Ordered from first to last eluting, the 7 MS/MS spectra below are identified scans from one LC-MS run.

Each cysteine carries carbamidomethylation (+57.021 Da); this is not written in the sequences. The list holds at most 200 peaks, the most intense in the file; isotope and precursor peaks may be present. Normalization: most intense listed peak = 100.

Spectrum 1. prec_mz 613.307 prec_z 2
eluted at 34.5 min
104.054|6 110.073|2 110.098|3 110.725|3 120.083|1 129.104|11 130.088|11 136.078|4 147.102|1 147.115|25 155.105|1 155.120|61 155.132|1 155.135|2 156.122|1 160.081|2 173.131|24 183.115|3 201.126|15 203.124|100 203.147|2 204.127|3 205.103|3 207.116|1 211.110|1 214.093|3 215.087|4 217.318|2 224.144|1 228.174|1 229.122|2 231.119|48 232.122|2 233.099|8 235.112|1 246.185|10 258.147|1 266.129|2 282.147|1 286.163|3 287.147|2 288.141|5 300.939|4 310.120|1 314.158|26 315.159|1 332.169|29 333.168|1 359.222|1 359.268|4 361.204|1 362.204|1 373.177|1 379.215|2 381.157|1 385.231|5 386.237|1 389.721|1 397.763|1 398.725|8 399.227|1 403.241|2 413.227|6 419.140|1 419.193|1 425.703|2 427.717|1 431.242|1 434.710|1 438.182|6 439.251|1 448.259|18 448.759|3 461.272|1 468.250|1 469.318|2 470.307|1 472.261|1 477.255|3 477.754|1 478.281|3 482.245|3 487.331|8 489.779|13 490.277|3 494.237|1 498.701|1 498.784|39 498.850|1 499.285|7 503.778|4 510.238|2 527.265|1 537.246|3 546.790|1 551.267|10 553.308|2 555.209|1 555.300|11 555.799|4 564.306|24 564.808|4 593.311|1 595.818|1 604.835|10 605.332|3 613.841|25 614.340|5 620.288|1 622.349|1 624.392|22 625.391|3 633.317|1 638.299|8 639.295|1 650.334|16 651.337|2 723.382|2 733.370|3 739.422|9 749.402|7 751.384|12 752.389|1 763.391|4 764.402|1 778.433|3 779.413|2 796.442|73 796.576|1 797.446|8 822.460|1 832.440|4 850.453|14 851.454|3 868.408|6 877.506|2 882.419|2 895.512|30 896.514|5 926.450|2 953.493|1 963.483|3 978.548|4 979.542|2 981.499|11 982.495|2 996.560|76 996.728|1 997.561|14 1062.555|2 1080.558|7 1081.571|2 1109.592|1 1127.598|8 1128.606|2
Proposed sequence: EVAYGNMVQSK (prob. 90%)
Peak annotations:
M immonium 104.054
y1-H2O 129.104
y1-NH3 130.088
Y immonium 136.078
y1 147.115
a2 201.126
b2-H2O 211.110
b2 229.122
b3-H2O 282.147
y3 362.204
y4 461.272
y7 763.391
y8 926.450
Looks chimeric with: VMTVGDHQLVK/2 at m/z 613.84, with b2 231.119, y2 246.185, b3 332.169, y3 359.268, b4 431.242, y4 487.331, y5 624.392, y6 739.422, y7 796.442, b8 868.408, y8 895.512, b9 981.499, y9 996.560, y10 1127.598

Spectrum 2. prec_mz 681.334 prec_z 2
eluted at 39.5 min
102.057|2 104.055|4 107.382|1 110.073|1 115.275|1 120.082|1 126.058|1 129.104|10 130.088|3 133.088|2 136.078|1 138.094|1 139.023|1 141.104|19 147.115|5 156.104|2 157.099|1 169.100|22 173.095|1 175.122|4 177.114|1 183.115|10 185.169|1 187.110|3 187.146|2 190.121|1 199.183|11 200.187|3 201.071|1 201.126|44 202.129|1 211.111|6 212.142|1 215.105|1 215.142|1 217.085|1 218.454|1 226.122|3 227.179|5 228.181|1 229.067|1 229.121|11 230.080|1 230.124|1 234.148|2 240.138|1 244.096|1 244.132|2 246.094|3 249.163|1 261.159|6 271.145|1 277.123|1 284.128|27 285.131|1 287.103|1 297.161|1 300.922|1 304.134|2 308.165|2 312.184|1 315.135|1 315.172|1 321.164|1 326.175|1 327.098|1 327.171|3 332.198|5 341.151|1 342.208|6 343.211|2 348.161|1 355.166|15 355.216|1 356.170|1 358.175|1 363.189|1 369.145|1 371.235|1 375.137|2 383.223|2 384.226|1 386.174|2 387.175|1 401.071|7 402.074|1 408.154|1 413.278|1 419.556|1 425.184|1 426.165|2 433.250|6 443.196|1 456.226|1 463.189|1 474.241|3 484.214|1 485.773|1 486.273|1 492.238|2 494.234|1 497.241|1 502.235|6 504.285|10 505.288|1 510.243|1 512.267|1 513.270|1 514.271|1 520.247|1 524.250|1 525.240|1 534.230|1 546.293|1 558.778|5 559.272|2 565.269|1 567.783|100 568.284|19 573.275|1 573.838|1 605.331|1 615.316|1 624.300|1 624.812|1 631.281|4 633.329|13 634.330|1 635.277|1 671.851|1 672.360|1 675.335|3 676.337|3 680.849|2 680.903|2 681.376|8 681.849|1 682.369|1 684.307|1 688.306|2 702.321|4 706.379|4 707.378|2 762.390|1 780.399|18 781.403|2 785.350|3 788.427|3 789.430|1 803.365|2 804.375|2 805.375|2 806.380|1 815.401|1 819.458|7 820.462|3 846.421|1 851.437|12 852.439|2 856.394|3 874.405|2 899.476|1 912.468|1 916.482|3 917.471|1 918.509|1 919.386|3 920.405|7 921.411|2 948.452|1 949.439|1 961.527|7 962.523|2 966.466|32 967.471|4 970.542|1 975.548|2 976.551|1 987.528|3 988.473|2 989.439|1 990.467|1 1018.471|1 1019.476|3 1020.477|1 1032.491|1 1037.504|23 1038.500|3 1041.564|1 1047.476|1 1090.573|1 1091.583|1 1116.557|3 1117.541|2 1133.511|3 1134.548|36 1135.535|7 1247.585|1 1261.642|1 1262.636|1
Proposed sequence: MNEAQLEIEER (prob. 90%)
Peak annotations:
E immonium 102.057
M immonium 104.055
y1 175.122
b2-NH3 229.067
b2 246.094
b3 375.137
y4 546.293
y9 2+ 558.778
y5 675.335
y5 isotope 676.337
y6 788.427
y6 isotope 789.430
y7 916.482
y8 987.528
y9 1116.557
Looks chimeric with: EVPADAFEATANK/2 at m/z 681.84, with y1 147.115, b2 229.121, y2 261.159, b3 326.175, y3 332.198, y5 504.285, y6 633.329, y7 780.399, y8 851.437, y9 966.466, y10 1037.504, y11 1134.548

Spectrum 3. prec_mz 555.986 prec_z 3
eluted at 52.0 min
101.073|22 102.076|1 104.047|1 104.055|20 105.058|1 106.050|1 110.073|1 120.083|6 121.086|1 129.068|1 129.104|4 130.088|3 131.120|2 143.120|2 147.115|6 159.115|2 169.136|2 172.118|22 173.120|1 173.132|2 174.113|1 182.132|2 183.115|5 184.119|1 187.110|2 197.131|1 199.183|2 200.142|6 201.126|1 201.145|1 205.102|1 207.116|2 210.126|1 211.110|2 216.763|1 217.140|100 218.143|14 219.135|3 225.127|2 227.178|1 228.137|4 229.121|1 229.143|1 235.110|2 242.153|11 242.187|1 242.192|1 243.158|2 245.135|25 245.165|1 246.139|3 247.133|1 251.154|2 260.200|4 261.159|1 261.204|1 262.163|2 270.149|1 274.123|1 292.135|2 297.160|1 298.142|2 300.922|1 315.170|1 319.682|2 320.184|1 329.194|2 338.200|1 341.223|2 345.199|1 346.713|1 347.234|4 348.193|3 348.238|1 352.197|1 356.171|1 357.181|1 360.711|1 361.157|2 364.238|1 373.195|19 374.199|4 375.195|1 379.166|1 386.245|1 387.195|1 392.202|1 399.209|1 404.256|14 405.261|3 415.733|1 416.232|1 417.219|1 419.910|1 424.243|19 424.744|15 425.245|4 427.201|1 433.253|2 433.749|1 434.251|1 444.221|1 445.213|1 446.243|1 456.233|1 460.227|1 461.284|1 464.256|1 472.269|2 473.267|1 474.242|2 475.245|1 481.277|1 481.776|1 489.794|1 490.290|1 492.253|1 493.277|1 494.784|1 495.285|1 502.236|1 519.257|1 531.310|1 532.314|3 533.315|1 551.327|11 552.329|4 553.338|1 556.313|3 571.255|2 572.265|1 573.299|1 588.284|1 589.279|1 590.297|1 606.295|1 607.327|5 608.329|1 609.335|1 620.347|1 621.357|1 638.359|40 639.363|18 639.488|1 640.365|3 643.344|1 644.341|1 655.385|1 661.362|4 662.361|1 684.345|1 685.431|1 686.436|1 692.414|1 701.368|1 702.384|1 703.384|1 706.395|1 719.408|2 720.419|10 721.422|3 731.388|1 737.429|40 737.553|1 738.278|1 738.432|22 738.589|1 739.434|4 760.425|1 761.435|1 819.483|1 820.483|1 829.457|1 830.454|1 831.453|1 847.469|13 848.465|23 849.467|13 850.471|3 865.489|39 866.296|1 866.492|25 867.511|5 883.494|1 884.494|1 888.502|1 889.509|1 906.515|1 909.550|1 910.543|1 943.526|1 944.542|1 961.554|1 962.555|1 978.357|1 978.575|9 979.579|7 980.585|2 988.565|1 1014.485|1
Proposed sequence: LHLENLVSVEALSNK (prob. 90%)
Peak annotations:
H immonium 110.073
y1-H2O 129.104
y1-NH3 130.088
y1 147.115
b2 251.154
y2 261.159
y3 348.193
b6-NH3 2+ 352.197
b6 2+ 360.711
b3 364.238
y4 461.284
b4 493.277
b9-NH3 2+ 494.784
b9-NH3 2+ isotope 495.285
y5 532.314
y5 isotope 533.315
b5-NH3 590.297
b5 607.327
b5 isotope 608.329
b5 2nd isotope 609.335
y6-H2O 643.344
y6 661.362
y6 isotope 662.361
a6 692.414
b6 720.419
b6 isotope 721.422
y7 760.425
y7 isotope 761.435
b7 819.483
b7 isotope 820.483
y8-H2O 829.457
y8 847.469
b8-H2O 888.502
b8-H2O isotope 889.509
b8 906.515
b9-NH3 988.565
Looks chimeric with: MLQVSFGSLK/2 at m/z 555.31, with b2 245.135, y2 260.200, y3 347.234, b3 373.195, y4 404.256, y5 551.327, y6 638.359, y7 737.429, y8 865.489, y9 978.575

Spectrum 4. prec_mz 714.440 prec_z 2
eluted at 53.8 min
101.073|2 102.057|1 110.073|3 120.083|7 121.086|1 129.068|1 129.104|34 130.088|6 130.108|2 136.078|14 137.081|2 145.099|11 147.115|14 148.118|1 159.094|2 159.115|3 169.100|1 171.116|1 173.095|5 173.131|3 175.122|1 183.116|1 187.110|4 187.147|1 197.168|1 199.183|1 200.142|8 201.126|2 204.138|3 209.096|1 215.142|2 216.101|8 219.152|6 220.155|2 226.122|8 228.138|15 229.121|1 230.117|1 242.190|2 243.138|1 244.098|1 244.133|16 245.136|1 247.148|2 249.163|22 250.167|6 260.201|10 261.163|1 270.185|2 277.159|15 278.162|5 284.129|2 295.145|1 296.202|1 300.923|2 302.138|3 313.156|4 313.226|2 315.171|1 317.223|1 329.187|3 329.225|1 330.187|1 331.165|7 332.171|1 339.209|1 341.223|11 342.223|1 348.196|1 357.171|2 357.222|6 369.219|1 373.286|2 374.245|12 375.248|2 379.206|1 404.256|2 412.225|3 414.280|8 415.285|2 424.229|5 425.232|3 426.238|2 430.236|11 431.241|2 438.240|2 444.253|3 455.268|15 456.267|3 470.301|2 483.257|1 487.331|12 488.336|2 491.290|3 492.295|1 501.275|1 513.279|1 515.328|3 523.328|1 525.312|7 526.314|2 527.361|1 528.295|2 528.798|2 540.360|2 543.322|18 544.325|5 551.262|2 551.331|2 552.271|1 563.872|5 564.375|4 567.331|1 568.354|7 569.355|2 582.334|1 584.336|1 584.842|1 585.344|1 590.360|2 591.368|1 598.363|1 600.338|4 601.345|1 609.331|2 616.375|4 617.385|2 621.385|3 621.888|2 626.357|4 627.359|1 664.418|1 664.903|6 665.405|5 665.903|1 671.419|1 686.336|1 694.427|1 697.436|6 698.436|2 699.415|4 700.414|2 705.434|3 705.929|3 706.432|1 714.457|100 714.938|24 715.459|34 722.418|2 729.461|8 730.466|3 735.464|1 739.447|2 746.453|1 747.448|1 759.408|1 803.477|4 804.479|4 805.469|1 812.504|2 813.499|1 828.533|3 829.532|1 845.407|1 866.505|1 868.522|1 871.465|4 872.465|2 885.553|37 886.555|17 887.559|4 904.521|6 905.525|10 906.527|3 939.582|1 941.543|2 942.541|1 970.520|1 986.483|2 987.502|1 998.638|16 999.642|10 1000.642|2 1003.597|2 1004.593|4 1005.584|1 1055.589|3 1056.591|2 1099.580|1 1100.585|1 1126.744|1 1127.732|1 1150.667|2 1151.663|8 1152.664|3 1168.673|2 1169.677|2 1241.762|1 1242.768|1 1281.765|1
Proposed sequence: VSDKIGVIENLLK (prob. 99%)
Peak annotations:
E immonium 102.057
y1-H2O 129.104
y1-NH3 130.088
y1-H2O isotope 130.108
y1 147.115
y1 isotope 148.118
a2 159.115
b2-H2O 169.100
b2 187.110
y2-H2O 242.190
y2 260.201
int(IGV) 270.185
b3-H2O 284.129
b3 302.138
int(SDK-H2O) 313.156
int(SDK) 331.165
int(SDK) isotope 332.171
int(NLL) 341.223
int(NLL) isotope 342.223
y3 373.286
b4-H2O 412.225
b4 430.236
b4 isotope 431.241
int(SDKI) 444.253
y4-NH3 470.301
y4 487.331
y4 isotope 488.336
a5 515.328
b5-H2O 525.312
b5-H2O isotope 526.314
b10 2+ 528.295
b10 2+ isotope 528.798
b5 543.322
b5 isotope 544.325
y10 2+ 563.872
y10 2+ isotope 564.375
b6-H2O 582.334
b11 2+ 584.842
b11 2+ isotope 585.344
y5-H2O 598.363
b6 600.338
b6 isotope 601.345
y5 616.375
y11 2+ 621.385
y11 2+ isotope 621.888
y12 2+ 664.903
y12 2+ isotope 665.405
y12 2+ 2nd isotope 665.903
a7 671.419
b7 699.415
b7 isotope 700.414
prec-H2O 2+ 705.434
prec-NH3 2+ 705.929
prec-NH3 2+ isotope 706.432
y6 729.461
y6 isotope 730.466
b8 812.504
y7 828.533
y7 isotope 829.532
y8-NH3 868.522
y8 885.553
y8 isotope 886.555
y8 2nd isotope 887.559
b9 941.543
b9 isotope 942.541
y9 998.638
y9 isotope 999.642
y9 2nd isotope 1000.642
b10 1055.589
b10 isotope 1056.591
y10 1126.744
b11-H2O 1150.667
b11 1168.673
b11 isotope 1169.677
y11 1241.762
y11 isotope 1242.768
b12 1281.765
Looks chimeric with: YIFVTGGVVSSLGK/2 at m/z 713.91, with y2 204.138, b2 277.159, y3 317.223, y4 404.256, b3 424.229, y5 491.290, y6 590.360, y8 746.453, y9 803.477, y10 904.521, y11 1003.597

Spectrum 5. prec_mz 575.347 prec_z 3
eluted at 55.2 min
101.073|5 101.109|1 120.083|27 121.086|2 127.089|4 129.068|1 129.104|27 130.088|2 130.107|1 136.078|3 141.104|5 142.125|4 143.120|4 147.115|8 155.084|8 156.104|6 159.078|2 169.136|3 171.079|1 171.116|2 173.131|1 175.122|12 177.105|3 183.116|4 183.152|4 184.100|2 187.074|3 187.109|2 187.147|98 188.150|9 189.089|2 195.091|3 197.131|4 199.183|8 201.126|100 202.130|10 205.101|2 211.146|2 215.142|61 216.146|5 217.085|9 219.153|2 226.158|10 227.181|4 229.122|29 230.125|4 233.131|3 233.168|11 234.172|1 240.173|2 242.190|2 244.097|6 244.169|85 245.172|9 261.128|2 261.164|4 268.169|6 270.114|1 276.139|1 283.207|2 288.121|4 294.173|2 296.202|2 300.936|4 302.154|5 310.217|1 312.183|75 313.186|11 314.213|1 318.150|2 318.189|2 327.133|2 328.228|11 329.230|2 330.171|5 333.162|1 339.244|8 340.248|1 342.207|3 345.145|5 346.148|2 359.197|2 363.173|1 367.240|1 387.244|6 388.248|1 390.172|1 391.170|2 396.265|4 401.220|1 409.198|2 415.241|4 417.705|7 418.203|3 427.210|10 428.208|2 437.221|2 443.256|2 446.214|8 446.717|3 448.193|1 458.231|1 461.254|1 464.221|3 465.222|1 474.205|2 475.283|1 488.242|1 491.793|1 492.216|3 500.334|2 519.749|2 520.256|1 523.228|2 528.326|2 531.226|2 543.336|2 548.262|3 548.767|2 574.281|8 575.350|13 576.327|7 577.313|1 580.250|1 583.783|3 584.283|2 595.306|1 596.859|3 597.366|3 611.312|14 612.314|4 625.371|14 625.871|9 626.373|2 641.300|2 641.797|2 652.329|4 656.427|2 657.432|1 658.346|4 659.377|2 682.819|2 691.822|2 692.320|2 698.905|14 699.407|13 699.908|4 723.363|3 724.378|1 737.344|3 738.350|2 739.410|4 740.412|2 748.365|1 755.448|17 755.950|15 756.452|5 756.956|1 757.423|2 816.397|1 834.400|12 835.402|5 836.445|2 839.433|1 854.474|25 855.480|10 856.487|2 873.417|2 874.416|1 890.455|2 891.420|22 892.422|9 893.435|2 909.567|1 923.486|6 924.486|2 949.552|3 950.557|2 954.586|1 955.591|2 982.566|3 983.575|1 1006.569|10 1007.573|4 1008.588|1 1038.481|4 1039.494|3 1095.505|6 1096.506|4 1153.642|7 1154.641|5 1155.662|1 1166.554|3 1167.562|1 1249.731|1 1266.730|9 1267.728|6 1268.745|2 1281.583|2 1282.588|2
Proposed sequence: TLLFGPLKPVGLEDPK (prob. 99%)
Peak annotations:
K immonium 101.109
F immonium 120.083
F immonium isotope 121.086
y1-H2O 129.104
y1-NH3 130.088
y1-H2O isotope 130.107
y1 147.115
a2 187.147
a2 isotope 188.150
b2-H2O 197.131
b2 215.142
b2 isotope 216.146
y2-H2O 226.158
y2 244.169
y2 isotope 245.172
int(GPL) 268.169
int(FGP) 302.154
b3-H2O 310.217
b3 328.228
b3 isotope 329.230
int(PLK) 339.244
int(PLK) isotope 340.248
y3 359.197
int(PVGL) 367.240
int(GPLK) 396.265
int(LFGP) 415.241
y4 488.242
y9 2+ 491.793
prec 3+ 575.350
y11 2+ 596.859
int(PVGLED) 611.312
int(PVGLED) isotope 612.314
y12 2+ 625.371
y12 2+ isotope 625.871
y12 2+ 2nd isotope 626.373
y6 658.346
y13 2+ 698.905
y13 2+ isotope 699.407
y13 2+ 2nd isotope 699.908
y7-H2O 739.410
y7-H2O isotope 740.412
y14 2+ 755.448
y14 2+ isotope 755.950
y14 2+ 2nd isotope 756.452
y14 2+ 3rd isotope 756.956
y7 757.423
y8 854.474
y8 isotope 855.480
y8 2nd isotope 856.487
y9 982.566
y9 isotope 983.575
y12 1249.731
Looks chimeric with: LLSLAGAYWR/2 at m/z 575.33, with y1 175.122, b2 227.181, b3 314.213, y4 595.306, y5 652.329, y6 723.363, y8 923.486

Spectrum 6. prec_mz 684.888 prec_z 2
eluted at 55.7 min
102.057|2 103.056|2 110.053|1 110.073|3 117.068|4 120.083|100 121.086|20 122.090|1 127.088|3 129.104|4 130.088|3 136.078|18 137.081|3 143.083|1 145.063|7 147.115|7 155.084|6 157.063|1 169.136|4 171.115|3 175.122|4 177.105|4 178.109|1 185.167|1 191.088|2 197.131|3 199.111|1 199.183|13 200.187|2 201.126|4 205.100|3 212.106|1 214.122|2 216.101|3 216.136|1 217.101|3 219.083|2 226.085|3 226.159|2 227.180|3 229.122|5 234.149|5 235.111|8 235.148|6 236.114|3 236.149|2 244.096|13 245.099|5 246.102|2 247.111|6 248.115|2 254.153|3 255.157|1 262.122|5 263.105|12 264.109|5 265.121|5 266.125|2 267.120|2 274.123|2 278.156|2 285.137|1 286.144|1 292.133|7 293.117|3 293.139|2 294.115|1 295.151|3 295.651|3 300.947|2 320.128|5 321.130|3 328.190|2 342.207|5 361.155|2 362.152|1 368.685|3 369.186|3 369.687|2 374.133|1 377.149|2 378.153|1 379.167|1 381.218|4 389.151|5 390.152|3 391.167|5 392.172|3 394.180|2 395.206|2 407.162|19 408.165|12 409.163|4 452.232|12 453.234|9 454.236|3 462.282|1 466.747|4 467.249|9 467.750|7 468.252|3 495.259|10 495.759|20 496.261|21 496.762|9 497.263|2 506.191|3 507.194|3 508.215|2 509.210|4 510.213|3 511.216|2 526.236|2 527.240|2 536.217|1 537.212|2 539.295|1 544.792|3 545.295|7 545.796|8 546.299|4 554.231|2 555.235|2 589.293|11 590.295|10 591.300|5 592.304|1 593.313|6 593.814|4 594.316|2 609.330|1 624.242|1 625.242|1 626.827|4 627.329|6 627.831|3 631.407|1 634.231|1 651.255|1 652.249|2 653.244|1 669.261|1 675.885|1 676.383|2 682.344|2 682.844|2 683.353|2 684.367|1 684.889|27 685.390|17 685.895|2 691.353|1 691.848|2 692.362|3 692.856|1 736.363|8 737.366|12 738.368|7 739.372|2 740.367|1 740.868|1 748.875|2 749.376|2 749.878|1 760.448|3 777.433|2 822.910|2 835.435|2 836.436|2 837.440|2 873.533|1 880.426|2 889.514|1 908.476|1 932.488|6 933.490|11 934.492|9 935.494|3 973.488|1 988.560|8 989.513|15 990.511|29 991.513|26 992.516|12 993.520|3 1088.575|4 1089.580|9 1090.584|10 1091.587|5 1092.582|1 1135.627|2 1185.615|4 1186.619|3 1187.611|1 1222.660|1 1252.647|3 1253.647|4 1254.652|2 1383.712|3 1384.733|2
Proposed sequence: RLTFLELDFSK (prob. 90%)
Peak annotations:
E immonium 102.057
F immonium 120.083
F immonium isotope 121.086
F immonium 2nd isotope 122.090
y1-H2O 129.104
y1-NH3 130.088
y1 147.115
y2-H2O 216.136
y2 234.149
y3 381.218
y5 609.330
b5 631.407
prec-H2O 2+ 675.885
prec-NH3 2+ 676.383
prec 2+ 684.889
prec 2+ isotope 685.390
prec 2+ 2nd isotope 685.895
b6 760.448
b7 873.533
b8 988.560
b9 1135.627
b10 1222.660
Looks chimeric with: SGFDFNEYVGPVFHGGYR/3 at m/z 683.33, with b2 145.063, y1 175.122, b3 292.133, y3 395.206, b4 407.162, y4 452.232, b5 554.231, y5 589.293, y6 736.363, y7 835.435, y8 932.488, y9 989.513, y10 1088.575

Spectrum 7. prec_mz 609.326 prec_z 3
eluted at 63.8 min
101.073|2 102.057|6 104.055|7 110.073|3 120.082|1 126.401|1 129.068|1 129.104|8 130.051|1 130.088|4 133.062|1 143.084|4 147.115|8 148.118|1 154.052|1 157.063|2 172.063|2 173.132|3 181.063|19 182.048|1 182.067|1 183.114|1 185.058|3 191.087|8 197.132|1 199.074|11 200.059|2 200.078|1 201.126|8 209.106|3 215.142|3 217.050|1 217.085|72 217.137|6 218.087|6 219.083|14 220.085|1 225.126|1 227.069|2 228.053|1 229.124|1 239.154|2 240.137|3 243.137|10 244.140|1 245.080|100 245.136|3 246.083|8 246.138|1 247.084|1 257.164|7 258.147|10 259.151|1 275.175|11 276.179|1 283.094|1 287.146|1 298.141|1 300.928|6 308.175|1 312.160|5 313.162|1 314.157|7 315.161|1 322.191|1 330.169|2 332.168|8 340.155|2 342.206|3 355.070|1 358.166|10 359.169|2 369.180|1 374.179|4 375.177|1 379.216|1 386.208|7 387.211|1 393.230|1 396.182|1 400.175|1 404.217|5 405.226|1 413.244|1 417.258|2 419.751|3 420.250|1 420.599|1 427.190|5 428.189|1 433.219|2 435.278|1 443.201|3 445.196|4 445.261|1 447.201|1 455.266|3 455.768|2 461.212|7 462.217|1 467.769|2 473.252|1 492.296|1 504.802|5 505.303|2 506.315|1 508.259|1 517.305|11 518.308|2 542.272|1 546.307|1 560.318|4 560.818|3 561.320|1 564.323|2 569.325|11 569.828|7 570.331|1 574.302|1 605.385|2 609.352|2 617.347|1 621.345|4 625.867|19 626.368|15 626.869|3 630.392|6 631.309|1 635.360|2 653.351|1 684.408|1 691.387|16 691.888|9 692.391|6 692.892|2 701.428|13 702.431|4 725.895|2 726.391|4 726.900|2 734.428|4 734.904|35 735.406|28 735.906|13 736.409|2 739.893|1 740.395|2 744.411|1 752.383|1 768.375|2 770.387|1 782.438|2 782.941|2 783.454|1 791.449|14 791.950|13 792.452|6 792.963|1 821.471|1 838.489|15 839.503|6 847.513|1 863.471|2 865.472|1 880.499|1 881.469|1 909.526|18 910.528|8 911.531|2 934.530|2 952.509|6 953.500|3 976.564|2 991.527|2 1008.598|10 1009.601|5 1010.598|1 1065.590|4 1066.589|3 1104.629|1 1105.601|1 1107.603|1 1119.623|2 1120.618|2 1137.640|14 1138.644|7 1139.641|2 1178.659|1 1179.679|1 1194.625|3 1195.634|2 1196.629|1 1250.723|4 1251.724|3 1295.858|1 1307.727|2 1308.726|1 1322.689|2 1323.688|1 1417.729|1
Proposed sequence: DELSMIEVAHAILEQK (prob. 99%)
Peak annotations:
Q immonium 101.073
E immonium 102.057
M immonium 104.055
H immonium 110.073
y1-H2O 129.104
y1-NH3 130.088
y1 147.115
y1 isotope 148.118
int(LS-CO) 173.132
int(LS-H2O) 183.114
int(SM-CO) 191.087
int(LS) 201.126
int(AH) 209.106
int(EL-CO) 215.142
a2 217.085
a2 isotope 218.087
int(SM) 219.083
int(SM) isotope 220.085
int(EL-H2O) 225.126
b2-H2O 227.069
int(EL) 243.137
int(EL) isotope 244.140
b2 245.080
int(MI) 245.136
b2 isotope 246.083
int(MI) isotope 246.138
b2 2nd isotope 247.084
y2-H2O 257.164
y2-NH3 258.147
y2-NH3 isotope 259.151
y2 275.175
y2 isotope 276.179
int(VAH) 308.175
int(LSM-H2O) 314.157
int(LSM-H2O) isotope 315.161
int(HAI) 322.191
a3 330.169
int(LSM) 332.168
b3-H2O 340.155
int(IEV) 342.206
b3 358.166
b3 isotope 359.169
int(MIE) 374.179
int(VAHA) 379.216
y3-H2O 386.208
y3-H2O isotope 387.211
int(AHAI) 393.230
y3 404.217
int(IEVA) 413.244
y7 2+ 419.751
y7 2+ isotope 420.250
b4-H2O 427.190
b4-H2O isotope 428.189
int(HAIL) 435.278
b4 445.196
y8 2+ 455.266
y8 2+ isotope 455.768
int(ELSM) 461.212
int(ELSM) isotope 462.217
int(MIEV) 473.252
y9 2+ 504.802
y9 2+ isotope 505.303
y4 517.305
y4 isotope 518.308
y10-H2O 2+ 560.318
y10-H2O 2+ isotope 560.818
y10-H2O 2+ 2nd isotope 561.320
y10 2+ 569.325
y10 2+ isotope 569.828
y10 2+ 2nd isotope 570.331
y11-NH3 2+ 617.347
y11 2+ 625.867
y11 2+ isotope 626.368
y11 2+ 2nd isotope 626.869
y5 630.392
y6-NH3 684.408
y12 2+ 691.387
y12 2+ isotope 691.888
y12 2+ 2nd isotope 692.391
y12 2+ 3rd isotope 692.892
y6 701.428
y6 isotope 702.431
y13-H2O 2+ 725.895
y13-NH3 2+ 726.391
y13 2+ 734.904
y13 2+ isotope 735.406
y13 2+ 2nd isotope 735.906
y13 2+ 3rd isotope 736.409
y14-H2O 2+ 782.438
y14-NH3 2+ 782.941
y14 2+ 791.449
y14 2+ isotope 791.950
y14 2+ 2nd isotope 792.452
y7 838.489
y8 909.526
y8 isotope 910.528
y8 2nd isotope 911.531
y9 1008.598
y9 isotope 1009.601
y9 2nd isotope 1010.598
y10-H2O 1119.623
y10-H2O isotope 1120.618
y10 1137.640
y10 isotope 1138.644
y10 2nd isotope 1139.641
y11 1250.723
y11 isotope 1251.724

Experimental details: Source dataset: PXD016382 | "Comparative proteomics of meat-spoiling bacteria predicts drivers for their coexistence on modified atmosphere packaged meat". The sample: material: bacterial cells; medium: meat simulation medium; time: exponential growth phase. Protease: trypsin. Instrument: Q Exactive HF-X (fragmentation by HCD).